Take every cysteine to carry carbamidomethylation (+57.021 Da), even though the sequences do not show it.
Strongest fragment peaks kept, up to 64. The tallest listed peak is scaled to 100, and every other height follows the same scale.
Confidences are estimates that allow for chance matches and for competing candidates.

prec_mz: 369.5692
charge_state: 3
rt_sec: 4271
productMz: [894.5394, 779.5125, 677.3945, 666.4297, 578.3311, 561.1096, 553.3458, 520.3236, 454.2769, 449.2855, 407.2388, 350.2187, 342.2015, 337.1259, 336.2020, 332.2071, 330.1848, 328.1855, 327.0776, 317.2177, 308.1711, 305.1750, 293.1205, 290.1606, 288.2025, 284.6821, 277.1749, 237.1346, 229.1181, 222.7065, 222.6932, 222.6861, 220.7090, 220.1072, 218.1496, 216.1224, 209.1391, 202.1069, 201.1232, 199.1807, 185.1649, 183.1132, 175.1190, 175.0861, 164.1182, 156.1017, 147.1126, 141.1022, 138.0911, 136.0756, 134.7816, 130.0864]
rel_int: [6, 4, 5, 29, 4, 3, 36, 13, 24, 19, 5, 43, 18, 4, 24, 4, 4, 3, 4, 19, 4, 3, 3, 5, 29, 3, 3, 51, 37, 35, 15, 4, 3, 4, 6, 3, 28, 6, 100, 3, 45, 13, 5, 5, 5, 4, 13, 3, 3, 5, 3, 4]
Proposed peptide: VIDLLVHVAK - confident
Modifications: none
Molecular formula: C52H91N13O13
Matched intensity: 72%
Cleavages seen: 8 of 9
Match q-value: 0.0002
Residues the ladder does not order: V1-I2
Peak labels: 130.0864 (y1-NH3+); 147.1126 (y1+); 185.1649 (a2+); 201.1232 (y2-NH3+); 209.1391 (int(VH-CO)); 218.1496 (y2+); 229.1181 (int(ID)); 237.1346 (int(VH)); 277.1749 (y5++); 308.1711 (int(HVA)); 317.2177 (y3+); 328.1855 (b3+); 336.2020 (int(VHV)); 342.2015 (int(IDL)); 350.2187 (int(LVH)); 407.2388 (int(VHVA)); 449.2855 (int(LVHV)); 454.2769 (y4+); 553.3458 (y5+); 666.4297 (y6+); 779.5125 (y7+); 894.5394 (y8+)

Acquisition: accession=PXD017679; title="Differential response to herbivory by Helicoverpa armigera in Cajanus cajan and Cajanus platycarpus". Organism(s): Cajanus cajan. The sample: material: leaf. For digestion, trypsin was used. The spectra were recorded on Q Exactive HF.